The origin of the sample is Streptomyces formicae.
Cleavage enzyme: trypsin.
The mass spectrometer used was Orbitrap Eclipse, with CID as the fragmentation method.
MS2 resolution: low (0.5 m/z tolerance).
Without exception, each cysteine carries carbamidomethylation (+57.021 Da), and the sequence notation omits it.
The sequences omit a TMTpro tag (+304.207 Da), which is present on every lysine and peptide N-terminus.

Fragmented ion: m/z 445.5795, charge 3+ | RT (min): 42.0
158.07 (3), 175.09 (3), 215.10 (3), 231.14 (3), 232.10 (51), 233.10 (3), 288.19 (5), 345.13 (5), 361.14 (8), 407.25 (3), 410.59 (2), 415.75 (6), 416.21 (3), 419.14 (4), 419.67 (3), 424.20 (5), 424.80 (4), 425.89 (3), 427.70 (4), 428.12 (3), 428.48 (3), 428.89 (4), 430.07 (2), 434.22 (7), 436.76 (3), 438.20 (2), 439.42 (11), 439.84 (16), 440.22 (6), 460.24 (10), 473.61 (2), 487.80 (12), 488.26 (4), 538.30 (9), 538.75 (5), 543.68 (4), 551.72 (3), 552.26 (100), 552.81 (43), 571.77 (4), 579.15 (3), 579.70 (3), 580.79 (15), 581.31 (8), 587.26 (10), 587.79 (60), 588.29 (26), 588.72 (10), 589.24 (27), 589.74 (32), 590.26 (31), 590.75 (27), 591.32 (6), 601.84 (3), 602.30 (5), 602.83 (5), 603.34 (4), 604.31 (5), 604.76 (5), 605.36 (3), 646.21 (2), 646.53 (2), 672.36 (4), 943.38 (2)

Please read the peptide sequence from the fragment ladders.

The 3+ precursor at m/z 445.5795 corresponds to a neutral mass of 1333.717 Da.

We read the y series from the C-terminus, starting from water plus a proton (19.018):
y1 175.09: +156.07 = R
y2 232.10: +57.01 = G
y3 361.14: +129.04 = E
y4 460.24: +99.10 = V
y5 646.21: +185.97 = W
What remains between the final y ion and the whole peptide (MH+)? 688.51 = an unread stretch

So far the sequence reads [688.51 Da]WVEGR, with masses in place of the unread parts.

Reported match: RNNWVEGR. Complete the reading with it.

- [TMTpro]-RNN: calculated 688.394, observed 688.51
Total: 1333.718 Da calculated, 1333.717 Da from the precursor.

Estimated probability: 0.99
Peak annotations: {"b6^2+": 552.26, "y2": 232.10, "parent-H2O^3+": 439.84, "b7^2+": 580.79, "b5^2+": 487.80, "y4": 460.24, "y3": 361.14, "b3-NH3": 672.36, "y1": 175.09, "y5": 646.21}